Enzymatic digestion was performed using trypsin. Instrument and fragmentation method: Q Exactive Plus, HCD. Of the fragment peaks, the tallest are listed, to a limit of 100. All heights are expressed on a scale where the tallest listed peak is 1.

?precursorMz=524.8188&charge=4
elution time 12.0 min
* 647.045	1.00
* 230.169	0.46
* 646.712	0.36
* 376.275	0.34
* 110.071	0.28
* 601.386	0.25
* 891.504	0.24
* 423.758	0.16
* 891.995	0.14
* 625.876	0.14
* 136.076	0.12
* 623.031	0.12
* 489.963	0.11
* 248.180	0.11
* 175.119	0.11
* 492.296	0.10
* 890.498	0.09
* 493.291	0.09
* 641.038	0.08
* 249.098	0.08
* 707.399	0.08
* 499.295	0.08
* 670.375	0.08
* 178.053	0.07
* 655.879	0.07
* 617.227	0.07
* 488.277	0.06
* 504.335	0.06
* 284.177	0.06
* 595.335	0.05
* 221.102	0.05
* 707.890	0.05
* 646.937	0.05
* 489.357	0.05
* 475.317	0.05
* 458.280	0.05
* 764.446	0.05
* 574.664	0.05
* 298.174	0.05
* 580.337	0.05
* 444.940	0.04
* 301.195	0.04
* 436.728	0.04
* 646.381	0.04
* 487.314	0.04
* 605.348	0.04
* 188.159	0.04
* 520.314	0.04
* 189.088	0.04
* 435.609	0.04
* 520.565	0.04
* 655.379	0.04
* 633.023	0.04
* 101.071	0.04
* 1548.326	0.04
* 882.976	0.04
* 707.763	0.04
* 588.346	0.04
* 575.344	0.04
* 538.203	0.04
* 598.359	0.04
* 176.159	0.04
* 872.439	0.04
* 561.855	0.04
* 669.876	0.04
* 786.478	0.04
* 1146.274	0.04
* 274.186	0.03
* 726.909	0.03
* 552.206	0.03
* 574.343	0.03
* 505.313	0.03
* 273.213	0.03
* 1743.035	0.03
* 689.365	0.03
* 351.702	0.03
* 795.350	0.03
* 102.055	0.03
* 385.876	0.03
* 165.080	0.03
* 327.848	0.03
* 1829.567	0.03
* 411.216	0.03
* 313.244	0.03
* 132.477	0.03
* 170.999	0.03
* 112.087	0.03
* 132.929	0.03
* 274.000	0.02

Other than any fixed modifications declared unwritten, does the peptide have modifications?
Yes. What should be reported: a TMT 6/10/11-plex tag on the N-terminus, a TMT 6/10/11-plex tag on K2, a TMT 6/10/11-plex tag on K6 and a TMT 6/10/11-plex tag on K10.

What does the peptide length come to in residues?
The peptide is 10 residues long.

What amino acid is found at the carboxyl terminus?
That is lysine (K).

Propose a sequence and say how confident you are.
(tmt)-GK(tmt)SDEK(tmt)YPQK(tmt) - high

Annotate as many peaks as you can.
[(376.28, "y1"), (504.34, "y2"), (601.39, "y3"), (301.20, "y3²⁺"), (764.45, "y4"), (625.88, "y6²⁺"), (726.91, "y8²⁺"), (423.76, "b4²⁺"), (488.28, "b5²⁺"), (444.94, "b6³⁺"), (499.30, "b7³⁺"), (487.31, "y2-NH3"), (520.31, "parent-H2O⁴⁺"), (520.57, "parent-NH3⁴⁺"), (689.37, "K(tmt)SDE internal"), (101.07, "imm. Q"), (102.06, "imm. E"), (136.08, "imm. Y"), (230.17, "whole tag")]

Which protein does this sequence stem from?
FYN-binding protein 1 (FYB1, A0A8V0YKE3), residues 738 to 747 (other genes whose proteins hold it: 1).

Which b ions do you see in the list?
b4, b5, b6 and b7.